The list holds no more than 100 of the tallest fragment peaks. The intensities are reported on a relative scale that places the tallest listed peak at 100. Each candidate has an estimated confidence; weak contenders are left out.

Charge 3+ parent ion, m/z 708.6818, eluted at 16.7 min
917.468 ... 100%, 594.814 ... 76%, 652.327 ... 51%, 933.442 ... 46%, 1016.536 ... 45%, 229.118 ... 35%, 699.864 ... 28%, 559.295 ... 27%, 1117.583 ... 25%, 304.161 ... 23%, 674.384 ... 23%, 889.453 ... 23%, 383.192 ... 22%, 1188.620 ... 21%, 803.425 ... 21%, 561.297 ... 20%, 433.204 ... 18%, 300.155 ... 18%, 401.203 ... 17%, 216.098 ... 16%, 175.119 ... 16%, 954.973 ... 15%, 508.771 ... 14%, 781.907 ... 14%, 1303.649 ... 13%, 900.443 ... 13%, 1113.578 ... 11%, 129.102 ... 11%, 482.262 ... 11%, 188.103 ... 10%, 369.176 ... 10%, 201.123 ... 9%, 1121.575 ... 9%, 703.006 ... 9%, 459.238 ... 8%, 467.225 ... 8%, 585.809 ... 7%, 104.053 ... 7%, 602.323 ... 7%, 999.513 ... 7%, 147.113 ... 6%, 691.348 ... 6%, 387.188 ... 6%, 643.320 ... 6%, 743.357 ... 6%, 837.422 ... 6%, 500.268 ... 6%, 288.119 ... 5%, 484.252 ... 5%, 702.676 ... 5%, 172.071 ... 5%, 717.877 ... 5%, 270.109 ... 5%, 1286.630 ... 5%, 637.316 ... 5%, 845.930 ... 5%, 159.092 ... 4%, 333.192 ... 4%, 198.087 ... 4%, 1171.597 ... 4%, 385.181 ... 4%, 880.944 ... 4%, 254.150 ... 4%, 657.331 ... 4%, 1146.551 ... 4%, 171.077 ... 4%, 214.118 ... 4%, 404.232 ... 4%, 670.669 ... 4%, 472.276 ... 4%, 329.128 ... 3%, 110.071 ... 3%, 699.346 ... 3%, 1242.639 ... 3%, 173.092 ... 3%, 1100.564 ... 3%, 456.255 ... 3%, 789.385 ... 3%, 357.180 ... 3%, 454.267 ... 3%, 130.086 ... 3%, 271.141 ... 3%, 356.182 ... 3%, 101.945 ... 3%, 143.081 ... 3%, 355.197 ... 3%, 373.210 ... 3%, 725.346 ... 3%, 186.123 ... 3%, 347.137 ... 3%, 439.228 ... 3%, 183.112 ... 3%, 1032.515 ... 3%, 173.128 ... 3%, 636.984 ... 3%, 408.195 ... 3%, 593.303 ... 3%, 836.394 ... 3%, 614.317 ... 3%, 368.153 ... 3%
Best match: NTMSQGAGKQPSDRYVAWK
Probability: 99%
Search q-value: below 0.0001
Fragment matches: 147.113 y1 +K, 333.192 y2 +W, 404.232 y3 +A, 1121.575 y9, 717.877 y12++ +GKQ, 781.907 y14++ +GA, 845.930 y15++ +Q, 889.453 y16++ +S, 593.303 y16+++, 954.973 y17++ +M, 636.984 y17+++, 670.669 y18+++ +T, 216.098 b2 +NT, 347.137 b3 +M, 129.102 y1-H2O, 130.086 y1-NH3, 837.422 y15-NH3++, 880.944 y16-NH3++, 198.087 b2-H2O, 329.128 b3-H2O, 188.103 a2, 702.676 precursor-H2O+++, 703.006 precursor-NH3+++, 104.053 imm M, 159.092 imm W, 637.316 y17+++ M+1
Probable co-eluting peptide: IDATVNELKEER [z=2] - 175.119 y1, 229.118 b2, 300.155 b3, 304.161 y2, 401.203 b4, 433.204 y3, 500.268 b5, 561.297 y4, 614.317 b6, 674.384 y5, 743.357 b7, 803.425 y6, 917.468 y7, 1016.536 y8, 1113.578 b10, 1117.583 y9, 1188.620 y10, 1303.649 y11

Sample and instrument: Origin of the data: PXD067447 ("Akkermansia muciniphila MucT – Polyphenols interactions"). Organism of origin: Akkermansia muciniphila ATCC BAA-835. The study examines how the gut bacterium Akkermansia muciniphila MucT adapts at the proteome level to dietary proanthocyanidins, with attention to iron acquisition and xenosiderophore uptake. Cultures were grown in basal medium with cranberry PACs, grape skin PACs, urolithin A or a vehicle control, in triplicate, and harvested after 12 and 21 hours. The sample: strain: MucT (ATCC BAA-835); material: cells; medium: basal medium; treatment: vehicle control; time: 21 h. Digested with trypsin. The measurements used Orbitrap Exploris 480 as the mass spectrometer and HCD for fragmentation.